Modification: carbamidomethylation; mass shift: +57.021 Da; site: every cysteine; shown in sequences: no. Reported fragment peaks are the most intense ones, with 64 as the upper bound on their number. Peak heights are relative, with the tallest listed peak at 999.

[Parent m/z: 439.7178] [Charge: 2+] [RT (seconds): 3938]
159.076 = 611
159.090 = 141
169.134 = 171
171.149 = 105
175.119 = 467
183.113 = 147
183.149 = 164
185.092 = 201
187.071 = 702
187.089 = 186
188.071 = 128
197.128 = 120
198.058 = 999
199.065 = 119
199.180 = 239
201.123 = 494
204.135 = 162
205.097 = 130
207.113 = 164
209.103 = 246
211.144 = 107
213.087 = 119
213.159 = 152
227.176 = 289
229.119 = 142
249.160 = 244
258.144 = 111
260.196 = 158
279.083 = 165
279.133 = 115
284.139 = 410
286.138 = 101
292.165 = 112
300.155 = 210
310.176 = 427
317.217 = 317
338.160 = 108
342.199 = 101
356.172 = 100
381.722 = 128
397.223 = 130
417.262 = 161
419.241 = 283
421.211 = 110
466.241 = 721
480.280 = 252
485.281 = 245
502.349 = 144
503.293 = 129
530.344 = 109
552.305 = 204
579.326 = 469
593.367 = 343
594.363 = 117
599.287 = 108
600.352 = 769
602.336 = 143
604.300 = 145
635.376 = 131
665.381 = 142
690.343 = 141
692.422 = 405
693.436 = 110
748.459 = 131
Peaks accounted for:
  204.135 y2
  317.217 y3
  503.293 y4
  600.352 y5
  279.083 b2
  292.165 y5-NH3 2+
  159.090 W immonium
Plausible peptides:
1. M[Oxidation]MPWLGK (possible, 50%)
2. MM[Oxidation]PWLGK (possible, 40%)
Localization is not certain.
From protein: Ketol-acid reductoisomerase (NADP(+)) (ilvC, O67289)
Protein positions: 323-329

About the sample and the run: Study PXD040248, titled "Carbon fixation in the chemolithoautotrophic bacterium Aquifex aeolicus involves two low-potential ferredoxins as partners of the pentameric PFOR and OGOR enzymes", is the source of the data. The origin of the sample is Aquifex aeolicus. Recorded for this sample: strain: VF5; material: cells; medium: SME mineral medium with thiosulfate under H2/CO2; time: late exponential phase; extract: total protein extract (5% SDS), S-Trap digestion. The digesting enzyme was trypsin. The instrument in this experiment was Q Exactive; ions were fragmented by HCD.